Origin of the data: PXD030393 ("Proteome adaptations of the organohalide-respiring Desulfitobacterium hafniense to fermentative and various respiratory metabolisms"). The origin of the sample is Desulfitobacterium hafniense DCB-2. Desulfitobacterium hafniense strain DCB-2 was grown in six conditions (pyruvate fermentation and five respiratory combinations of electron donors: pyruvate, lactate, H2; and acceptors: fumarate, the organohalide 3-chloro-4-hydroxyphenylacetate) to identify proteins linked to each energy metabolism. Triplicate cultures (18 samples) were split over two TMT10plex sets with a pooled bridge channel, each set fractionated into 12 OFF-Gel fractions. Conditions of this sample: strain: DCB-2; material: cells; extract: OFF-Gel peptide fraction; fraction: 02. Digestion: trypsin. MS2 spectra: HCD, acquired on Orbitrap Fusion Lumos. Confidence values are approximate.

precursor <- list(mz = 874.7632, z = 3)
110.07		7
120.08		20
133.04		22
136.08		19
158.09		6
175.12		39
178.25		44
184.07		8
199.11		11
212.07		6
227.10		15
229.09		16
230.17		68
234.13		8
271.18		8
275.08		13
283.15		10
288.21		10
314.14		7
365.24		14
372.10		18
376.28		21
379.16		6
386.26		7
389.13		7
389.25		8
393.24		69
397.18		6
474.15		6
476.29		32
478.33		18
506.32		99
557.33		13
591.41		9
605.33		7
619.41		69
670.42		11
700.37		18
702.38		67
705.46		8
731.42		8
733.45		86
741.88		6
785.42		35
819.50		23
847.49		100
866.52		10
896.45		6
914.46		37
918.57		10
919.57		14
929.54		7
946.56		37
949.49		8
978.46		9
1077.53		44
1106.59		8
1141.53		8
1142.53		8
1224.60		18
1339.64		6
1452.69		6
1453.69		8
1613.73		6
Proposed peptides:
- [TMT6plex]-YIINNVC[Carbamidomethyl]NNFYEM[Oxidation]PESTIR (99%)
Elemental formula: C112[13C]4H177N28[15N]O36S2; Theoretical neutral mass: 2621.2457 Da; Precursor error: +8.4 ppm; Explained intensity: 81%; Backbone bonds with an ion: 15 of 18; Protein match: 4Fe-4S ferredoxin, iron-sulfur binding (Dhaf_0257, B8G0Q6); Protein's organism: Desulfitobacterium hafniense; Precursor neutral mass: 2621.268 Da; Residues whose order the peaks leave open: N8-F10, E12-M13
Interpreted peaks: 120.08 (imm. F), 133.04 (imm. C(cam)), 136.08 (imm. Y), 158.09 (y1-NH3), 175.12 (y1), 199.11 (int PE-CO), 227.10 (int PE), 229.09 (int NN), 230.17 (tag ion), 271.18 (y2-NH3), 275.08 (int C[Carbamidomethyl]N), 288.21 (y2), 314.14 (int PES), 365.24 (a1), 389.13 (int C[Carbamidomethyl]NN), 389.25 (y3), 393.24 (b1), 476.29 (y4), 478.33 (a2), 506.32 (b2), 591.41 (a3), 605.33 (y5), 619.41 (b3), 702.38 (y6), 705.46 (a4), 733.45 (b4), 785.42 (y7-CH4SO), 819.50 (a5), 847.49 (b5), 914.46 (y8-CH4SO), 918.57 (a6), 929.54 (b6-NH3), 946.56 (b6), 978.46 (y8), 1077.53 (y9-CH4SO), 1106.59 (b7), 1141.53 (y9), 1142.53 (y9 isotope), 1224.60 (y10-CH4SO), 1452.69 (y12-CH4SO), 1453.69 (y12-CH4SO isotope)